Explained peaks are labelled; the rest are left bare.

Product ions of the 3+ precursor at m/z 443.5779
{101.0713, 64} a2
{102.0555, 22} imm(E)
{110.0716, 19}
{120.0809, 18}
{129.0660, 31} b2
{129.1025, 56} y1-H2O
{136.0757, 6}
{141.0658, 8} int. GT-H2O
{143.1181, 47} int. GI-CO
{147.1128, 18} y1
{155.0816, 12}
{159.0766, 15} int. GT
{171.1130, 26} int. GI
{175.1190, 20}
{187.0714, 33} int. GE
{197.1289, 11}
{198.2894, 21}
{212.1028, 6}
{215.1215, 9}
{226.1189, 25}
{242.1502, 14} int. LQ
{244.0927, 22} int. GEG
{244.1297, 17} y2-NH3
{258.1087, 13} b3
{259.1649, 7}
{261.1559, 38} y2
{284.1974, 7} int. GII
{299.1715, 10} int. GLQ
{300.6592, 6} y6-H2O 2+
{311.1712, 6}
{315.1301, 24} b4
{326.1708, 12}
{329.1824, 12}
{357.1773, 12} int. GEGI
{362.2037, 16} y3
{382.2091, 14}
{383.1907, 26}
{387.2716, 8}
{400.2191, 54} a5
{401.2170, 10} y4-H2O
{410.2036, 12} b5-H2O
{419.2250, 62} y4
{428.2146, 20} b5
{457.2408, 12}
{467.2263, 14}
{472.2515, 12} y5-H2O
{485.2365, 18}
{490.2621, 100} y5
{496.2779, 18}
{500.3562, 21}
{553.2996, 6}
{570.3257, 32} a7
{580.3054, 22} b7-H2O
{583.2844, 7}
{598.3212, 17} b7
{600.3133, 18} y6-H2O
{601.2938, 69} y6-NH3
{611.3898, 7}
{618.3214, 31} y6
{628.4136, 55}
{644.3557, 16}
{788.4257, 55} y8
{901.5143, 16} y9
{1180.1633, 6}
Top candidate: AGEGIIGLQAGTNK, 99%
PTMs: none
Calculated monoisotopic mass: 1327.7096 Da
Precursor mass error: +1.7 ppm
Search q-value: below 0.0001
Protein: Calponin (A0A3Q0KL35)
Measured neutral mass: 1327.712 Da
Order taken from the database: A1-G2

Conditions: The sample analysed here came from Schistosoma mansoni. Sample conditions: material: esophageal fragment; time: adult, 45 days after mouse infection. The digestion used trypsin.